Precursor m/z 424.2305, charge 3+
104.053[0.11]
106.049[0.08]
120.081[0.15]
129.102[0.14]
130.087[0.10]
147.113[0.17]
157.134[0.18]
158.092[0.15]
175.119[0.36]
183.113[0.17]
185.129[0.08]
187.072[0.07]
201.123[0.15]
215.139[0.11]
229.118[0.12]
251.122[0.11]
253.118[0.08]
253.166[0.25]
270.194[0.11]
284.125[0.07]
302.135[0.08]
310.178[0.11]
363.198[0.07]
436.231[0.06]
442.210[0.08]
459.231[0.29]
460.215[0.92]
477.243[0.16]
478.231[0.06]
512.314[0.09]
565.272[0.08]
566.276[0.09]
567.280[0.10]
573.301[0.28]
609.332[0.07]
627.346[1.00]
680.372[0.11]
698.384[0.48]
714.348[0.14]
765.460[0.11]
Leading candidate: LRIEDALN[Ammonia-loss]STR (confidence 70%)
Assigned peaks:
175.119	y1
363.198	y3
460.215	y4
573.301	y5
270.194	b2
512.314	b4
627.346	b5
698.384	b6
158.092	y1-NH3
442.210	y4-H2O
253.166	b2-NH3
609.332	b5-H2O
680.372	b6-H2O
157.134	int AL-CO
185.129	int AL
187.072	int DA

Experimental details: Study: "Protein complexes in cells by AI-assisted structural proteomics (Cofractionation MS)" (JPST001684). Origin (species): Bacillus subtilis subsp. subtilis str. 168. The sample: strain: 168. Peptides were produced with trypsin as the protease. Acquisition instrument: Q Exactive.